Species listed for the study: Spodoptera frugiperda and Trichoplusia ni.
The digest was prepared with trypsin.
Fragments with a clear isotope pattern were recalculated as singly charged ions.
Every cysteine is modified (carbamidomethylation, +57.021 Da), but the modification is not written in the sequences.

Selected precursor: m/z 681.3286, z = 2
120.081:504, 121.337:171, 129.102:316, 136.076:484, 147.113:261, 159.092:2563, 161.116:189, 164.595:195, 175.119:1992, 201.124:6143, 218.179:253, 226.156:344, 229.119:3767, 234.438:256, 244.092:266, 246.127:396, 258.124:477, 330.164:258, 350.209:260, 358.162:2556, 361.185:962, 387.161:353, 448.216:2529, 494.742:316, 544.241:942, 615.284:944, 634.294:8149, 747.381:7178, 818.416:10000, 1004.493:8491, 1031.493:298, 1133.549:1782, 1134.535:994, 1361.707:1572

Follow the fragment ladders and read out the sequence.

For the precursor at m/z 681.3286 in charge state 2+, the neutral mass is 1360.643 Da.

Starting from water plus a proton (19.018), the y series reads from the C-terminus:
y1 175.119: +156.101 = R
y ion 361.185: +186.066 = a gap that fits W, or A + D, or E + G (order open)
y ion 448.216: +87.031 = S
y ion 634.294: +186.078 = W
y ion 747.381: +113.087 = L/I
y ion 818.416: +71.035 = A
y ion 1004.493: +186.077 = W
y ion 1133.549: +129.056 = E
Last y ion to MH+: 228.10 = a gap that fits D + L/I, or E + V, or M + P, or N + N (order open)

b series, read from the N-terminus, beginning at a proton (1.007):
b2 229.119: +228.112 = a gap that fits D + L/I, or E + V, or M + P (order open)
b3 358.162: +129.043 = E
b4 544.241: +186.079 = W
b5 615.284: +71.043 = A

Partial sequence: (228.112 Da)EWALWS(186.066 Da)R. Any L could be I.

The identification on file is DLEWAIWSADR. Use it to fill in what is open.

228.112: DL, 228.111 by calculation
186.066: AD, 186.064 by calculation
The peptide's calculated mass is 1360.641 Da.

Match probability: 99%
Assignments: immonium W 159.092, y1 175.119, a2 201.124, b2 229.119, internal-WA 258.124, a3 330.164, b3 358.162, y3 361.185, y4 448.216, b4 544.241, b5 615.284, y5 634.294, y6 747.381, y7 818.416, y8 1004.493, y9 1133.549